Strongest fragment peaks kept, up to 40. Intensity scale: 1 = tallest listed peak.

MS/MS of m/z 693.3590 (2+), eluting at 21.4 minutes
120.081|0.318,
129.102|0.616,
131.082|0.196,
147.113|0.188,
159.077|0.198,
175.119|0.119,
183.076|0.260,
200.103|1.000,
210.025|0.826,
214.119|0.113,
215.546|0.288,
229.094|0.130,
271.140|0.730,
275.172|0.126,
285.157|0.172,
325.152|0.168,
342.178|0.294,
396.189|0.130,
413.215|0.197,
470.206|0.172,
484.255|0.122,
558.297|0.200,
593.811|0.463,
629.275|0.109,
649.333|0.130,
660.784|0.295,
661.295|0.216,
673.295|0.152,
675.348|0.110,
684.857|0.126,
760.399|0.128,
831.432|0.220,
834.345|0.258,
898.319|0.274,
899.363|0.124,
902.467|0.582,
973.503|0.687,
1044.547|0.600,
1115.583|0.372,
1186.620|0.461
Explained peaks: y1-H2O 129.102 | y1 147.113 | b2-NH3 183.076 | b2 200.103 | int. AAA 214.119 | b3 271.140 | y2 275.172 | int. AAAA 285.157 | b4-NH3 325.152 | b4 342.178 | b5-NH3 396.189 | b5 413.215 | b6 484.255 | y11 2+ 558.297 | y12 2+ 593.811 | y13-NH3 2+ 649.333 | parent-NH3 2+ 684.857 | y6 760.399 | y7 831.432 | y8 902.467 | y9 973.503 | y10 1044.547 | y11 1115.583 | y12 1186.620
Proposed peptide: AQAAAAAAEREAQK (high, 99%)
Chemical formula: C56H96N20O21
Explained intensity: 68%
Cleavages seen: 9 of 13
Source protein: Uncharacterized protein (Esi_0015_0135, D8LFM2)
Residues: 551-564
Organism: Ectocarpus siliculosus
Neutral mass: 1384.703 Da
Order not fixed by the main ion series: A1-Q2, E9-A12

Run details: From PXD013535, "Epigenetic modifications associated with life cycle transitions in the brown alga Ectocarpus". Organism of origin: Ectocarpus siliculosus. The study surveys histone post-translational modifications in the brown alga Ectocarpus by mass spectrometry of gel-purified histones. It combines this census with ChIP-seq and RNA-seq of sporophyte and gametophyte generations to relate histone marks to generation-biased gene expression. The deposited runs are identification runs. Digested with trypsin. Acquired on Q Exactive HF-X with HCD.